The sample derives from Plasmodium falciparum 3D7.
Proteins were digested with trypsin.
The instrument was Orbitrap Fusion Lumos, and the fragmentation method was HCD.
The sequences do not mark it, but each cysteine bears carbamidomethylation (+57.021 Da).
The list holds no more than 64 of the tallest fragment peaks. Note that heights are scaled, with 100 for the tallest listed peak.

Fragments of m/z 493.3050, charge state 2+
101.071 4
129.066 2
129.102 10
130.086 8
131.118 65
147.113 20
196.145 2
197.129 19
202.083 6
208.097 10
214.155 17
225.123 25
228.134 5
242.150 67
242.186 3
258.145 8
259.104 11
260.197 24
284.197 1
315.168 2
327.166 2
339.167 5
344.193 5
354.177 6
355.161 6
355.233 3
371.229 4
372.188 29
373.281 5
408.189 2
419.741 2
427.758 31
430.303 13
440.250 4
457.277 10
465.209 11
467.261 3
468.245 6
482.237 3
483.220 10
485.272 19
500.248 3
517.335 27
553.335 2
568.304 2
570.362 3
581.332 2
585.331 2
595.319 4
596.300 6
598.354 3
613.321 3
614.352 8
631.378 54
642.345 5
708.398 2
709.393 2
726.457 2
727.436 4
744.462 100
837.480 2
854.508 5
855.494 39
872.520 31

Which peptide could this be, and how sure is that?
IQINSGLLK
How sure: firm

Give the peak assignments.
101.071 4 imm Q
129.066 2 ?
129.102 10 y1-H2O
130.086 8 y1-NH3
131.118 65 ?
147.113 20 y1
196.145 2 ?
197.129 19 ?
202.083 6 internal-NS
208.097 10 ?
214.155 17 a2
225.123 25 b2-NH3
228.134 5 internal-IN
242.150 67 b2
242.186 3 y2-H2O
258.145 8 internal-SGL
259.104 11 internal-NSG
260.197 24 y2
284.197 1 internal-GLL
315.168 2 internal-INS
327.166 2 ?
339.167 5 ?
344.193 5 ?
354.177 6 ?
355.161 6 ?
355.233 3 b3
371.229 4 internal-SGLL
372.188 29 internal-INSG
373.281 5 y3
408.189 2 ?
419.741 2 ?
427.758 31 y8-H2O^2+
430.303 13 y4
440.250 4 ?
457.277 10 ?
465.209 11 ?
467.261 3 ?
468.245 6 ?
482.237 3 ?
483.220 10 ?
485.272 19 ?
500.248 3 ?
517.335 27 y5
553.335 2 ?
568.304 2 ?
570.362 3 ?
581.332 2 ?
585.331 2 ?
595.319 4 b6-H2O
596.300 6 b6-NH3
598.354 3 ?
613.321 3 ?
614.352 8 y6-NH3
631.378 54 y6
642.345 5 ?
708.398 2 b7-H2O
709.393 2 b7-NH3
726.457 2 y7-H2O
727.436 4 y7-NH3
744.462 100 y7
837.480 2 ?
854.508 5 y8-H2O
855.494 39 y8-NH3
872.520 31 y8